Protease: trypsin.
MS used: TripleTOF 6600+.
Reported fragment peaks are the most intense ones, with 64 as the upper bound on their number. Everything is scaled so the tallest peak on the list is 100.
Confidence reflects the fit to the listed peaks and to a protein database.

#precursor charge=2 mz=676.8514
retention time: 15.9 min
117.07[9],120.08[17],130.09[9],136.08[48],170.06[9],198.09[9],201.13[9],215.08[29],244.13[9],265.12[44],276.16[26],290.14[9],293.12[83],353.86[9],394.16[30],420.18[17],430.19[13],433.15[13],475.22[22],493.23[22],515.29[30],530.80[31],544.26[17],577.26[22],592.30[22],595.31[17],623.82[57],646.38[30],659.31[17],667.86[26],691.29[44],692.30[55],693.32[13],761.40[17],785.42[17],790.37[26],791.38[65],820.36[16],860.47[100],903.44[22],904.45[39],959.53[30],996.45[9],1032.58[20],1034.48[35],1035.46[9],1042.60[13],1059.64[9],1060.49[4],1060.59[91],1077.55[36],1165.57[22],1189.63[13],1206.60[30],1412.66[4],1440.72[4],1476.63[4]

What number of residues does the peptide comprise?
Length: 11 residues.

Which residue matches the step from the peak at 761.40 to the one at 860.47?
Difference 99.07, in line with valine (V) (residue mass 99.07).

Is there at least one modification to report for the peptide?
No modifications to list.

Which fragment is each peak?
[(276.16, "y2 +EK"), (646.38, "y5 +KLE"), (761.40, "y6 +D"), (860.47, "y7 +V"), (959.53, "y8 +V"), (1060.59, "y9 +T"), (530.80, "y9²⁺"), (1189.63, "y10 +E"), (595.31, "y10²⁺"), (293.12, "b2 +YE"), (394.16, "b3 +T"), (493.23, "b4 +V"), (592.30, "b5 +V"), (1077.55, "b9"), (1206.60, "b10 +E"), (130.09, "y1-NH3"), (475.22, "b4-H2O"), (265.12, "a2"), (244.13, "internal-DK"), (136.08, "Imm-Y")]

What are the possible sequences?
YETVVDKLEEK 99%

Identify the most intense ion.
m/z 860.47 = y7; the last 7 residues (VDKLEEK), charge 1+.

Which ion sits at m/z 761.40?
m/z 761.40 is labelled y6, which refers to the last 6 residues (DKLEEK), charge 1+.